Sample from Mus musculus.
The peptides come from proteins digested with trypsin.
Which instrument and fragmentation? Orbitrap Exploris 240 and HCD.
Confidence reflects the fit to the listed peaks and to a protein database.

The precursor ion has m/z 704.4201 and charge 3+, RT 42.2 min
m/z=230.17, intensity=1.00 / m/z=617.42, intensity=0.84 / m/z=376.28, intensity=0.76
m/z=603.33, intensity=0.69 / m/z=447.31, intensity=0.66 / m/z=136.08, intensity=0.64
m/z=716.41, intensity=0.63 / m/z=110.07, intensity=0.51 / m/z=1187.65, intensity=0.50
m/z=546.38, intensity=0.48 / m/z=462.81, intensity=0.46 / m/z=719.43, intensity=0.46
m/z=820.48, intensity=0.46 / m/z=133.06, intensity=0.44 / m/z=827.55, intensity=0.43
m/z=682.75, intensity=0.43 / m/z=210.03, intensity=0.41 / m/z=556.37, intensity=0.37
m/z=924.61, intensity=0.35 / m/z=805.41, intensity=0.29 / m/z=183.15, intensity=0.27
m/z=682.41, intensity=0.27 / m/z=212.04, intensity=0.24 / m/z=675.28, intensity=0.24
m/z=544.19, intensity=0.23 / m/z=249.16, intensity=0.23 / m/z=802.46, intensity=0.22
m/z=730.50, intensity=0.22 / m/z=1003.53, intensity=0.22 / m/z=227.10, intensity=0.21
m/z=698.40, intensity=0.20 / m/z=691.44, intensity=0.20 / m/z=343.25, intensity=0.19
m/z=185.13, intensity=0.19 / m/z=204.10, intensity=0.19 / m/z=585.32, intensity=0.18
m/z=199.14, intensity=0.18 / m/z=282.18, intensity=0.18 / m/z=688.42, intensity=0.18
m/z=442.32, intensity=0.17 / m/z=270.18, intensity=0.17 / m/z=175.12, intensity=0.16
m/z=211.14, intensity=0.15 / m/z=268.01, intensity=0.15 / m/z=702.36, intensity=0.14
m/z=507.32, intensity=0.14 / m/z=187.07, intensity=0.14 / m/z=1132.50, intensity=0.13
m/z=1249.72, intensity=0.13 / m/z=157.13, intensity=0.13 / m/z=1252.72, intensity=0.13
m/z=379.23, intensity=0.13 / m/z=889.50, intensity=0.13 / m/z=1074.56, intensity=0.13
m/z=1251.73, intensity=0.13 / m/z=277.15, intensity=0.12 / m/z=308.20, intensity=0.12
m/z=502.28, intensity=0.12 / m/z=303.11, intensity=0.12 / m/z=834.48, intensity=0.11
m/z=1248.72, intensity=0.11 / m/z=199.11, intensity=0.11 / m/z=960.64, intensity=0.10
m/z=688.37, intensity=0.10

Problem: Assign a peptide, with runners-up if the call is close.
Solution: IASTLK(tmt)DNDPPIAVAK(tmt) (near certain)

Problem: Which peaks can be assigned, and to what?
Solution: 157.13 a2, 185.13 b2, 230.17 tag ion, 282.18 int PIA, 308.20 int PPI, 376.28 y1, 379.23 int PPIA, 447.31 y2, 462.81 y7 2+, 546.38 y3, 585.32 b9-H2O 2+, 617.42 y4, 702.36 int K(tmt)DND, 730.50 y5, 827.55 y6, 924.61 y7, 1187.65 b9

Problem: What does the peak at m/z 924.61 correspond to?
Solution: The peak at m/z 924.61 is the ion y7, which here means the last 7 residues (PPIAVAK), charge 1+.